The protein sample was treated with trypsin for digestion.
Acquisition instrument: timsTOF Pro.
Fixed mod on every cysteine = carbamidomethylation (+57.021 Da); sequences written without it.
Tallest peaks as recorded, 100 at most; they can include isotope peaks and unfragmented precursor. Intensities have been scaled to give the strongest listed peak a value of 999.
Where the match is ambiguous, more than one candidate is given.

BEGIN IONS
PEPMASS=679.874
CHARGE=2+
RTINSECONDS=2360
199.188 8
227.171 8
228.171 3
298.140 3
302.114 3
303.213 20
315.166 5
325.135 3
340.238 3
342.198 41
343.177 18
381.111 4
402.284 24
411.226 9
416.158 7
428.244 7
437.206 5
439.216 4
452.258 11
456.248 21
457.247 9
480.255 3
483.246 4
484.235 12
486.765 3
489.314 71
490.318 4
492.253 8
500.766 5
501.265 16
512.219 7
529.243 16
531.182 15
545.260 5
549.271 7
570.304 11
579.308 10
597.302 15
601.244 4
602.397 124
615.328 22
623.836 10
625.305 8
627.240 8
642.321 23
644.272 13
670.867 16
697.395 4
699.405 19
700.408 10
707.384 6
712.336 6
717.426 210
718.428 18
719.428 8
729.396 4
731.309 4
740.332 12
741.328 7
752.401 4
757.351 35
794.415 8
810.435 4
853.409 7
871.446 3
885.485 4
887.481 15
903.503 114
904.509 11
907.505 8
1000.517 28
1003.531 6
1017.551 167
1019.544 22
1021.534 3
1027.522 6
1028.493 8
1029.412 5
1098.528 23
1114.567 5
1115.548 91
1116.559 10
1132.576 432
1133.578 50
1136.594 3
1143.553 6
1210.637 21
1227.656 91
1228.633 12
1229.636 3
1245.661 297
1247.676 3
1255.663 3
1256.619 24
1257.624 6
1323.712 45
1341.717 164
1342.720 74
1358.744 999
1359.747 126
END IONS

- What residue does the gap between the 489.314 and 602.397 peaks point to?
  The distance between the peaks is 113.083, which fits the residue mass of leucine or isoleucine (L/I), 113.084.

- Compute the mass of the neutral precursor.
  By the relation M = (m/z − 1.00728) × 2, M is 1357.733 Da.

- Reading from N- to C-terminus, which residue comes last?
  Arginine, i.e. R.

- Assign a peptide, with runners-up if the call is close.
  ILDNWDLSVKR (prob. 99%)

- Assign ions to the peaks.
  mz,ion
1358.744,precursor
1132.576,y9
1245.661,y10
717.426,y6
1017.551,y8
1359.747,precursor M+1
602.397,y5
903.503,y7
1227.656,y10-H2O
1115.548,y9-NH3
489.314,y4
1133.578,y9 M+1
342.198,b3
757.351,b6
1000.517,y8-NH3
402.284,y3
642.321,b5
456.248,b4
303.213,y2
699.405,y6-H2O
718.428,y6 M+1
670.867,precursor-H2O²⁺
529.243,internal LDNW
531.182,internal DNWD
740.332,b6-NH3
1228.633,y10-NH3
904.509,y7 M+1
452.258,y7²⁺
700.408,y6-H2O M+1
1116.559,y9-NH3 M+1
457.247,b4 M+1
227.171,b2
625.305,b5-NH3
719.428,y6 M+2
416.158,internal DNW
853.409,b7-NH3
500.766,y8-NH3²⁺
1114.567,y9-H2O
490.318,y4 M+1
885.485,y7-H2O
439.216,b4-NH3
302.114,internal WD
1229.636,y10-NH3 M+1
228.171,internal VK

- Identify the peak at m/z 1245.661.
  The m/z 1245.661 peak is y10, meaning the last 10 residues (LDNWDLSVKR), charge 1+.